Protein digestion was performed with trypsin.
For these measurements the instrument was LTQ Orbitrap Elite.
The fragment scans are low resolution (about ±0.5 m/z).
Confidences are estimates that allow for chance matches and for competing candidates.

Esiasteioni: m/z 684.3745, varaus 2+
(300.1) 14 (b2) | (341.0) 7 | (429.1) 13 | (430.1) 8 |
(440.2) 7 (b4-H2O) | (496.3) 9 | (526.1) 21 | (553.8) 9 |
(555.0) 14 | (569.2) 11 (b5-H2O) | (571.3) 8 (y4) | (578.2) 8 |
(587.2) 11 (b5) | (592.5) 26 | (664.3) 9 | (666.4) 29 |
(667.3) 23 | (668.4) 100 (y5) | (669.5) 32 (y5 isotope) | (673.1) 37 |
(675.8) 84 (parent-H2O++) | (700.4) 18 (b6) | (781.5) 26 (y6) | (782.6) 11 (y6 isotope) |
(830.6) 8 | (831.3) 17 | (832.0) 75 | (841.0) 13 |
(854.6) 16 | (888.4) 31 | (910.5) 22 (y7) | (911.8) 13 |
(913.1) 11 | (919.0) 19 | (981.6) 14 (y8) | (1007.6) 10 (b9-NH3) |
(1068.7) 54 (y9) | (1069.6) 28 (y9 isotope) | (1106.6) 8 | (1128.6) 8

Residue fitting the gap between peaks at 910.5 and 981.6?
Here the gap is 71.1, a match for alanine (A) with its residue mass of 71.0.

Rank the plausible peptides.
1) LWSAEIPNLYR[Label:13C(6)] | 0.99

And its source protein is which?
Beta-galactosidase (lacZ, P00722, Escherichia coli), residues 301 to 311.

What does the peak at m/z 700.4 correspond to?
mz=700.4; ion=b6; description=the first 6 residues (LWSAEI), charge 1+

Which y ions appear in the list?
y4, y5, y6, y7, y8 and y9.